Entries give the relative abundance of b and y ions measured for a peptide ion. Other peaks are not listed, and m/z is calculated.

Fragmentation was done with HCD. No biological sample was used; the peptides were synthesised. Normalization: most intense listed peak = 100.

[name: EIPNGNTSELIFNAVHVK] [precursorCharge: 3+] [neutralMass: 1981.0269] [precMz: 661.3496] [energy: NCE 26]
- 147.113  2 [y1+]
- 243.134  14 [b2+]
- 246.181  4 [y2+]
- 334.198  1 [y6++]
- 383.240  6 [y3+]
- 407.732  7 [y7++]
- 464.274  3 [y8++]
- 482.309  4 [y4+]
- 520.816  2 [y9++]
- 553.346  4 [y5+]
- 628.854  1 [y11++]
- 667.389  13 [y6+]
- 679.377  2 [y12++]
- 736.399  1 [y13++]
- 764.910  9 [y14++]
- 813.374  13 [b8+]
- 814.457  26 [y7+]
- 821.931  9 [y15++]
- 870.457  100 [y16++]
- 927.541  8 [y8+]
- 942.416  1 [b9+]
- 1040.625  3 [y9+]
- 1055.500  1 [b10+]
- 1169.668  1 [y10+]
- 1256.700  1 [y11+]
//

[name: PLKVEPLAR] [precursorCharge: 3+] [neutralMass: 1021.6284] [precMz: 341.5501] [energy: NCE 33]
- 170.123  1 [b3++]
- 175.119  34 [y1+]
- 211.144  23 [b2+]
- 228.650  16 [y4++]
- 246.156  45 [y2+]
- 284.179  2 [b5++]
- 332.705  4 [b6++]
- 339.239  6 [b3+]
- 359.240  48 [y3+]
- 406.753  5 [y7++]
- 438.307  6 [b4+]
- 456.293  100 [y4+]
- 463.295  1 [y8++]
- 585.336  17 [y5+]
- 684.404  35 [y6+]
- 812.499  2 [y7+]
//

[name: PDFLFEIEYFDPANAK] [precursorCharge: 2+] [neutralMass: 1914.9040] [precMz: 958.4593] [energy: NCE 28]
- 147.113  17 [y1+]
- 213.087  26 [b2+]
- 218.150  6 [y2+]
- 332.193  8 [y3+]
- 360.155  75 [b3+]
- 473.239  39 [b4+]
- 500.283  100 [y5+]
- 615.310  19 [y6+]
- 620.308  30 [b5+]
- 749.350  42 [b6+]
- 762.378  22 [y7+]
- 862.435  22 [b7+]
- 925.441  30 [y8+]
- 991.477  16 [b8+]
- 1054.484  51 [y9+]
- 1154.540  9 [b9+]
- 1167.568  46 [y10+]
- 1296.611  37 [y11+]
- 1416.636  8 [b11+]
- 1443.679  46 [y12+]
- 1556.763  9 [y13+]
//

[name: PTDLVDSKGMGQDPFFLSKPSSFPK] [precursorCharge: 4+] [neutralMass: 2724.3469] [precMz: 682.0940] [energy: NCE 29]
- 147.113  28 [y1+]
- 199.108  58 [b2+]
- 244.166  84 [y2+]
- 314.135  55 [b3+]
- 331.679  7 [y6++]
- 391.234  5 [y3+]
- 395.727  6 [y7++]
- 427.219  42 [b4+]
- 439.243  5 [y8++]
- 495.785  16 [y9++]
- 526.287  29 [b5+]
- 561.291  6 [y15+++]
- 565.298  6 [y5+]
- 569.319  18 [y10++]
- 615.295  8 [b12++]
- 641.314  37 [b6+]
- 642.853  5 [y11++]
- 662.351  100 [y6+]
- 672.809  43 [b13++]
- 691.379  72 [y12++]
- 695.687  38 [y19+++]
- 728.346  11 [b7+]
- 734.030  17 [y20+++]
- 748.893  7 [y13++]
- 767.052  21 [y21+++]
- 790.446  11 [y7+]
- 794.869  19 [b15++]
- 804.747  12 [y22+++]
- 841.433  22 [y15++]
- 843.089  34 [y23+++]
- 868.403  13 [b16++]
- 876.772  26 [y24+++]
- 935.464  26 [y17++]
- 990.562  20 [y9+]
- 1101.525  12 [b11+]
- 1137.630  12 [y10+]
//

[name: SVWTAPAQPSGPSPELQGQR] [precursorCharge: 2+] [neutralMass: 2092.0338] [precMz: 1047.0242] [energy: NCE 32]
- 175.119  3 [y1+]
- 187.108  4 [b2+]
- 303.178  1 [y2+]
- 360.199  5 [y3+]
- 373.187  5 [b3+]
- 474.235  9 [b4+]
- 488.258  4 [y4+]
- 534.775  1 [y10++]
- 545.272  4 [b5+]
- 578.291  1 [y11++]
- 601.342  6 [y5+]
- 626.818  11 [y12++]
- 642.325  1 [b6+]
- 690.847  1 [y13++]
- 713.362  1 [b7+]
- 730.384  1 [y6+]
- 774.892  11 [y15++]
- 810.410  5 [y16++]
- 827.437  11 [y7+]
- 841.420  2 [b8+]
- 914.469  1 [y8+]
- 1011.522  9 [y9+]
- 1068.543  11 [y10+]
- 1155.575  6 [y11+]
- 1252.628  100 [y12+]
- 1363.664  5 [b14+]
- 1380.687  5 [y13+]
- 1451.724  5 [y14+]
- 1548.776  62 [y15+]
- 1619.814  6 [y16+]
- 1720.861  3 [y17+]
//

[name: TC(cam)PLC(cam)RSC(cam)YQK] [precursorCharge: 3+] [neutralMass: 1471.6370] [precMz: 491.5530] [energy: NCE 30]
- 147.113  7 [y1+]
- 262.086  15 [b2+]
- 275.171  1 [y2+]
- 438.235  1 [y3+]
- 501.218  4 [y7++]
- 557.760  7 [y8++]
- 598.265  8 [y4+]
- 606.287  100 [y9++]
- 686.302  5 [y10++]
- 841.398  1 [y6+]
- 1001.429  4 [y7+]
- 1114.513  2 [y8+]
//